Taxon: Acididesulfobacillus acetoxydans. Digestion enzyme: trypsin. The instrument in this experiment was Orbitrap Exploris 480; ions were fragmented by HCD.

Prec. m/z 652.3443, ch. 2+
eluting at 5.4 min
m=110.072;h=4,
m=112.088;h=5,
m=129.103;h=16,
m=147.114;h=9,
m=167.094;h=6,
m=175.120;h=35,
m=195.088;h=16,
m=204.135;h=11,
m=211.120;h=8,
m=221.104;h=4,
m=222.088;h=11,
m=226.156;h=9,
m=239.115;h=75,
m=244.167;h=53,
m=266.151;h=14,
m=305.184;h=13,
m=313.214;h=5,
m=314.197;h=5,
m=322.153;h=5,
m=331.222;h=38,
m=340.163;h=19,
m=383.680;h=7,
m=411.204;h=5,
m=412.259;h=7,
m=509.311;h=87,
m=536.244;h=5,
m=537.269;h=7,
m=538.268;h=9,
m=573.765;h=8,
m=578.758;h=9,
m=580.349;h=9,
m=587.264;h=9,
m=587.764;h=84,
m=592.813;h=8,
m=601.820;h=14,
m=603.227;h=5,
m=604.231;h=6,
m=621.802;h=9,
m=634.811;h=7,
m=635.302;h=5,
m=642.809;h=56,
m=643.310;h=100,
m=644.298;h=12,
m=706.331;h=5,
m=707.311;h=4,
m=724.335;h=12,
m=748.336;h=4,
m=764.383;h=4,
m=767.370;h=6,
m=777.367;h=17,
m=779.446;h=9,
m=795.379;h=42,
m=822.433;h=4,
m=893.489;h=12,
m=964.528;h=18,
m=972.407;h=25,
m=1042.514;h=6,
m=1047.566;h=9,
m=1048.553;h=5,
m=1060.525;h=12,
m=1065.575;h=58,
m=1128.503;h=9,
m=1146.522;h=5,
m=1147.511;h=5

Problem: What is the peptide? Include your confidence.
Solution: THTANQAAPPAPK
P(correct): 99%
Other candidates: n/a

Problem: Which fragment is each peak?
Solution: 147.114 = y1 | 244.167 = y2 | 412.259 = y4 | 509.311 = y5 | 580.349 = y6 | 779.446 = y8 | 893.489 = y9 | 964.528 = y10 | 1065.575 = y11 | 601.820 = y12++ | 239.115 = b2 | 340.163 = b3 | 411.204 = b4 | 724.335 = b7 | 795.379 = b8 | 1060.525 = b11 | 129.103 = y1-H2O | 226.156 = y2-H2O | 1047.566 = y11-H2O | 1048.553 = y11-NH3 | 592.813 = y12-H2O++ | 221.104 = b2-H2O | 322.153 = b3-H2O | 706.331 = b7-H2O | 707.311 = b7-NH3 | 777.367 = b8-H2O | 1042.514 = b11-H2O | 211.120 = a2 | 266.151 = int. APP | 110.072 = H immonium

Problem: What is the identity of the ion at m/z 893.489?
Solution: The ion y9 gives the peak at m/z 893.489; it corresponds to the last 9 residues (NQAAPPAPK), charge 1+.

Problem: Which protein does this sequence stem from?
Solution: Quinonprotein alcohol dehydrogenase-like superfamily (DEACI_2537, A0A8S0XXM2), residues 188 to 200.

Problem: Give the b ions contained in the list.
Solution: b2, b3, b4, b7, b8 and b11.

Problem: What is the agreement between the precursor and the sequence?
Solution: Referenced to the computed m/z of 652.3413, the error is +4.6 ppm.